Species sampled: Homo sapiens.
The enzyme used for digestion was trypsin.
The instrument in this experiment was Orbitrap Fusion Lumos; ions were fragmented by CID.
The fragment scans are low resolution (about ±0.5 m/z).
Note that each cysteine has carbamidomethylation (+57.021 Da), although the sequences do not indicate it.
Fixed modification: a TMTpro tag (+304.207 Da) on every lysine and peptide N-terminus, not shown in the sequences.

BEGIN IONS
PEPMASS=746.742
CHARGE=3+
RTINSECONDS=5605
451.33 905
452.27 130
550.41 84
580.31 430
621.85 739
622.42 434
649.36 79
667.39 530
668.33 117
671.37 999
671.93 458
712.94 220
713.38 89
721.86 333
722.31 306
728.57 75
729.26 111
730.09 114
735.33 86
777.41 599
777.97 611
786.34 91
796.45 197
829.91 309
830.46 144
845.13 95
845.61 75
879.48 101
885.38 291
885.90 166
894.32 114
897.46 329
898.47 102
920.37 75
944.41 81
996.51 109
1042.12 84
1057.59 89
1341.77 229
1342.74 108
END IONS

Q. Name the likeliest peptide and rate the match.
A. TFVEYLNAVTESEK
Estimated probability: 99%
Other candidates: none in contention

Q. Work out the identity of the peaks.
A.
451.33 y1 +K
580.31 y2 +E
667.39 y3 +S
796.45 y4 +E
897.46 y5 +T
996.51 y6 +V
729.26 y10++
944.41 b5
1057.59 b6 +L
621.85 b8++ +NA
1341.77 b9 +V
671.37 b9++
721.86 b10++ +T
786.34 b11++ +E
829.91 b12++ +S
894.32 b13++ +E
649.36 y3-H2O
879.48 y5-H2O
712.94 b10-H2O++
777.41 b11-H2O++
885.38 b13-H2O++
452.27 y1 isotope
668.33 y3 isotope
898.47 y5 isotope
1342.74 b9 isotope

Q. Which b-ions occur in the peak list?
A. b5, b6, b8, b9, b10, b11, b12 and b13.

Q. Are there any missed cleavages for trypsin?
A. Missed cleavages: none.

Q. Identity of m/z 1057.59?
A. The peak at m/z 1057.59 comes from b6, that is, the first 6 residues (TFVEYL), charge 1+.